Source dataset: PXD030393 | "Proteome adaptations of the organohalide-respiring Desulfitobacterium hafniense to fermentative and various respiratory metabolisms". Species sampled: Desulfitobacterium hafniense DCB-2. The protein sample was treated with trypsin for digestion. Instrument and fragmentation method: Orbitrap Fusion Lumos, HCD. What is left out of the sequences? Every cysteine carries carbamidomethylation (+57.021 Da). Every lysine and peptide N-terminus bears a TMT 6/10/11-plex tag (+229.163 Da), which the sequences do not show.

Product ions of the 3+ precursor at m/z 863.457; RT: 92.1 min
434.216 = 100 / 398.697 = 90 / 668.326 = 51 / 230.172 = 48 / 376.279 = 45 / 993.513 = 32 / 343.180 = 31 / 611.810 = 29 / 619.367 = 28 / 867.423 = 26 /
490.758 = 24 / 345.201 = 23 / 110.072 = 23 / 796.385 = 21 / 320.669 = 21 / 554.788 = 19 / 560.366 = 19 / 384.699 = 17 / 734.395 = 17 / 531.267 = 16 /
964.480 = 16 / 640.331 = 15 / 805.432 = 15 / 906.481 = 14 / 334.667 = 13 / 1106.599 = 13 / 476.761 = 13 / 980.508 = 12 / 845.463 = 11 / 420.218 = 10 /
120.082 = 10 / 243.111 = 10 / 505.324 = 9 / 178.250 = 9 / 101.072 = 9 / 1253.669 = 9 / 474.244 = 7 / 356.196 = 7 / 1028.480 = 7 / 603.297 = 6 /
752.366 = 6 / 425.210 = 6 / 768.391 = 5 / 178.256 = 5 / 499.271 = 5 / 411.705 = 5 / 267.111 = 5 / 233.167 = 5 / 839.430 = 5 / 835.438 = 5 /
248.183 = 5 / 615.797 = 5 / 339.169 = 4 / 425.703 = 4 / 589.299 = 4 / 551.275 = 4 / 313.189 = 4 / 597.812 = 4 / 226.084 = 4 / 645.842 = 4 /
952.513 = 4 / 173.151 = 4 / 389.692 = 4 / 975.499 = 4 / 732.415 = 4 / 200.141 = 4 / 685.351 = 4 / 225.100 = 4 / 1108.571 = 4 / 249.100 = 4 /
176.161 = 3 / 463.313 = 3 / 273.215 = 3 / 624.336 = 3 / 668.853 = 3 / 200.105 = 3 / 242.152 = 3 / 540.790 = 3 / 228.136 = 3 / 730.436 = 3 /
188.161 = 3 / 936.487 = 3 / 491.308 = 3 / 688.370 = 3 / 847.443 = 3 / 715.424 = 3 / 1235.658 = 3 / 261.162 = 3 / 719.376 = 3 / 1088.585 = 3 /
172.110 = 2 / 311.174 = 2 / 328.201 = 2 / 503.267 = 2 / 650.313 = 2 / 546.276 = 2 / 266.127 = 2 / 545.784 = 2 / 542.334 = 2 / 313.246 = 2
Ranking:
1) N(+0.98)EGHQAIQNIFISTADNEK 0.99
Modified residues: deamidation on N1
Formula: C106[13C]8H180N28[15N]2O38
Bonds covered: 18 of 18
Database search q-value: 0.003
Taxon: Desulfitobacterium hafniense
Observed mass: 2587.349 Da
Fragment annotation: {"101.072": "immonium Q", "110.072": "immonium H", "120.082": "immonium F", "172.110": "QA-CO internal", "200.105": "QA internal", "200.141": "NI-CO internal", "228.136": "NI internal", "230.172": "tag ion", "233.167": "IF-CO internal", "242.152": "IQ internal", "243.111": "QN internal", "261.162": "IF internal", "266.127": "HQ internal", "313.189": "QAI internal", "334.667": "b4++", "345.201": "b1", "356.196": "IQN internal", "376.279": "y1", "389.692": "b5-H2O++", "398.697": "b5++", "425.210": "b6-H2O++", "425.703": "b6-NH3++", "434.216": "b6++", "474.244": "b2", "490.758": "b7++", "503.267": "a3", "505.324": "y2", "531.267": "b3", "545.784": "b8-H2O++", "546.276": "b8-NH3++", "554.788": "b8++", "603.297": "b9-NH3++", "611.810": "b9++", "619.367": "y3", "640.331": "a4", "650.313": "b4-H2O", "668.326": "b4", "734.395": "y4", "768.391": "a5", "796.385": "b5", "805.432": "y5", "839.430": "a6", "867.423": "b6", "906.481": "y6", "952.513": "y15-NH3++", "975.499": "y7-H2O", "980.508": "b7", "993.513": "y7", "1088.585": "y8-H2O", "1106.599": "y8", "1108.571": "b8", "1235.658": "y9-H2O", "1253.669": "y9"}